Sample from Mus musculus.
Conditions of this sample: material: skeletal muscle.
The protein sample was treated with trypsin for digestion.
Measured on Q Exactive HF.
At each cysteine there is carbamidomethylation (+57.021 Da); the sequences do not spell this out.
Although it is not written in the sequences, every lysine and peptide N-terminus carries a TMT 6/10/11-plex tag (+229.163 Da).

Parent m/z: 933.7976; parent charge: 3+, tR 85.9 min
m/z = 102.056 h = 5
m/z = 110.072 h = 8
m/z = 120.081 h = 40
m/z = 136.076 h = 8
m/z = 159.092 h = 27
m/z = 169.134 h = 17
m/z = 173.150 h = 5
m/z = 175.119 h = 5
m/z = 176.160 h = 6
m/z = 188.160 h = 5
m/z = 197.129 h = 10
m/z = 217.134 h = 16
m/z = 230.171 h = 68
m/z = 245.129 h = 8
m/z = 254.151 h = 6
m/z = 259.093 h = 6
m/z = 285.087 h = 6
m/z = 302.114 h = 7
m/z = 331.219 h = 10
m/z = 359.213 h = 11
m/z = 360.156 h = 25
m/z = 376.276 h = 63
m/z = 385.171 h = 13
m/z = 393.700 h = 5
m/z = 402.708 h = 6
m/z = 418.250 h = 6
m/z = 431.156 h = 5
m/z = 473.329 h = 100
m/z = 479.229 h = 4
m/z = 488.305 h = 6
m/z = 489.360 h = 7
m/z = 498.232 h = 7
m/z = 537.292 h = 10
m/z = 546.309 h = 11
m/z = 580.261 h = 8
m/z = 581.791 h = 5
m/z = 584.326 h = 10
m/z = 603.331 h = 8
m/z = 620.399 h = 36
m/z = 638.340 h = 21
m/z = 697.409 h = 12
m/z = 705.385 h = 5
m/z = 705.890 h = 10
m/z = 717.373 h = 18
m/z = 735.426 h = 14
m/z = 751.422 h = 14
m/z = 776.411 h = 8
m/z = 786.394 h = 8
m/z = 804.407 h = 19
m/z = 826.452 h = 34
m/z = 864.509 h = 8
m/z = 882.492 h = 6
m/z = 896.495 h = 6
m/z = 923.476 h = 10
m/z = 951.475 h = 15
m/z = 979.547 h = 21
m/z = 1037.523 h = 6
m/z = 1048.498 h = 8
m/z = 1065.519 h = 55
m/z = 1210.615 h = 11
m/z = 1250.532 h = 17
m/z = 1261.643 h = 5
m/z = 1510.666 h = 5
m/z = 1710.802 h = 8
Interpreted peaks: y1 (376.276); y2 (473.329); y3 (620.399); y4 (735.426); y5 (882.492); y6 (979.547); b1 (331.219); b2 (418.250); b3 (546.309); b4 (603.331); b5 (717.373); b6 (804.407); b7 (951.475); b8 (1065.519); b10 (1261.643); y4-H2O(2+) (359.213); b6-H2O (786.394); b8-NH3 (1048.498); a6 (776.411); a7 (923.476); a8 (1037.523); int PV-CO (169.134); int PV (197.129); int PF-CO (217.134); int PF (245.129); int EE (259.093); int WD (302.114); int PFD (360.156); int WDE (431.156); int PVWD (498.232); Imm-E (102.056); Imm-F (120.081); Imm-W (159.092); intact tag (230.171)
Candidate sequences: {"TSQGNSFNPVWDEEPFDFPK": "99%"}
PTMs: only the fixed ones
Formula: C123[13C]8H185N27[15N]2O39
Mass error: +4.1 ppm
Share of listed intensity explained: 71%
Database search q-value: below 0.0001
Stretches of unproven order: P9-V10, W11-E14